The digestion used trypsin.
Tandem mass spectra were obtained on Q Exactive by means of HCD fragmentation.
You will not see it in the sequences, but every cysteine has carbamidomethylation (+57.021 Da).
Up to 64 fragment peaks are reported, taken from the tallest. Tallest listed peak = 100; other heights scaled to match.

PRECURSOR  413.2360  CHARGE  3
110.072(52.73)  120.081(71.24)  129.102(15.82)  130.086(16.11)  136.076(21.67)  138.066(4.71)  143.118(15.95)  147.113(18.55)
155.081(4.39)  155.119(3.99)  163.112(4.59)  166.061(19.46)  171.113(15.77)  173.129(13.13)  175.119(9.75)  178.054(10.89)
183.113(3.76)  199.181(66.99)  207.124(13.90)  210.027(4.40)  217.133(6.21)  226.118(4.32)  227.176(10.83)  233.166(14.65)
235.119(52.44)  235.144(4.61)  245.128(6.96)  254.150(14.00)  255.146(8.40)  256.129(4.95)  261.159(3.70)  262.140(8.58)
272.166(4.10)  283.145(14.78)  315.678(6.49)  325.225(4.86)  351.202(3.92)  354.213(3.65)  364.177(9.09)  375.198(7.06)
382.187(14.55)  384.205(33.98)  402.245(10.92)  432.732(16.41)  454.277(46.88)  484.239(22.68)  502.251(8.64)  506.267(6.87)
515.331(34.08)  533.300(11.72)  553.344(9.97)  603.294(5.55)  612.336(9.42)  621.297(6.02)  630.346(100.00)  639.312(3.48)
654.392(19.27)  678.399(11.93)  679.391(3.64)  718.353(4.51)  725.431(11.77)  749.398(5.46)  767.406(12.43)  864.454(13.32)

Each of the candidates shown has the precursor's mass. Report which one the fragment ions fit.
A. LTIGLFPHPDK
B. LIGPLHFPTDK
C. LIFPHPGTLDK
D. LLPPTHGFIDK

Answer: C, LIFPHPGTLDK. Looking at matched b and y ions, we get 2 for A, 4 for B, 11 for C and 4 for D.

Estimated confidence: high, 99%
Annotated peaks: 147.113 (y1 +K), 262.140 (y2 +D), 533.300 (y5 +GTL), 630.346 (y6 +P), 315.678 (y6 2+), 767.406 (y7 +H), 384.205 (y7 2+), 864.454 (y8 +P), 432.732 (y8 2+), 506.267 (y9 2+ +F), 227.176 (b2 +LI), 129.102 (y1-H2O), 130.086 (y1-NH3), 612.336 (y6-H2O), 749.398 (y7-H2O), 375.198 (y7-H2O 2+), 199.181 (a2), 155.081 (internal PG), 207.124 (internal PH-CO), 217.133 (internal FP-CO), 233.166 (internal IF-CO), 235.119 (internal PH), 245.128 (internal FP), 256.129 (internal PGT), 261.159 (internal IF), 382.187 (internal FPH), 484.239 (internal PGTLD), 110.072 (H immonium), 120.081 (F immonium)